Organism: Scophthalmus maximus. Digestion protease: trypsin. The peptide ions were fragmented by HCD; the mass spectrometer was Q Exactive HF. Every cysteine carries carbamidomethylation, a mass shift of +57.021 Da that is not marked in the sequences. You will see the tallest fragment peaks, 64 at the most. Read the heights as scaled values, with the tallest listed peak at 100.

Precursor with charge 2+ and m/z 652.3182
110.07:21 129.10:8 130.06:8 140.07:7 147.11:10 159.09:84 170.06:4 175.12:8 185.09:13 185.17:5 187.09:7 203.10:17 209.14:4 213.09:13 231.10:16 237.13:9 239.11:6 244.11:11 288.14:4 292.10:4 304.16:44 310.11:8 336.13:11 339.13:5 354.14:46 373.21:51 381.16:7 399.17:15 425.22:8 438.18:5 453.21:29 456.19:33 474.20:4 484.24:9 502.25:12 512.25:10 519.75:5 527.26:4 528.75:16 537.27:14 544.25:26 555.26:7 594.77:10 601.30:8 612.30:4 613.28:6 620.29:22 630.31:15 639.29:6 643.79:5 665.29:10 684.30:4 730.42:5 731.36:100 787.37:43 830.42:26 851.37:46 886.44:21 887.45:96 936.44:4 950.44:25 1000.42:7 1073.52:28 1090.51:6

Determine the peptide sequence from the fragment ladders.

Given a precursor m/z of 652.3182 and a charge of 2+, the neutral mass equals 1302.622 Da.

The y series is read from the C-terminus and starts from water plus a proton (19.018):
y1 147.11: +128.09 = K
y3 373.21: +226.10 = tentatively E + P, order unknown
y4 502.25: +129.04 = E
y5 630.31: +128.06 = Q
y6 731.36: +101.05 = T
y7 830.42: +99.06 = V
y8 887.45: +57.03 = G
y9 1073.52: +186.07 = W
Last y ion to MH+: 230.11 = tentatively E + T, or M + V, order unknown

b series from the N-terminal end, starting value H+ (1.007):
b2 231.10: +230.09 = tentatively E + T, or M + V, order unknown
b4 474.20: +243.10 = tentatively D + Q, or E + N, or G + W, order unknown

Combined: (230.09 Da)WGVTQE(226.10 Da)K. These steps give only the mass of each gap.

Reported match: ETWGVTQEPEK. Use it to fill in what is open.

230.09 Da is ET, whose residues add up to 230.090.
226.10 Da is PE, whose residues add up to 226.095.
Total: 1302.609 Da calculated, 1302.622 Da from the precursor.

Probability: 0.90
Ion assignments: 129.10: y1-H2O | 147.11: y1 | 159.09: W immonium | 203.10: a2 | 213.09: b2-H2O | 231.10: b2 | 244.11: internal-WG | 288.14: internal-TW | 373.21: y3 | 399.17: b3-H2O | 456.19: b4-H2O | 474.20: b4 | 484.24: y4-H2O | 502.25: y4 | 528.75: y9-NH3²⁺ | 537.27: y9²⁺ | 555.26: b5-H2O | 612.30: y5-H2O | 613.28: y5-NH3 | 630.31: y5 | 731.36: y6 | 830.42: y7 | 887.45: y8 | 1073.52: y9
Apparently also in the isolation window: DTHVWM[+15.9949]VDER, 2+, precursor 652.29. Ions: 175.12: y1 | 304.16: y2 | 354.14: b3 | 453.21: b4 | 639.29: b5 | 665.29: y5 | 851.37: y6 | 950.44: y7 | 1000.42: b8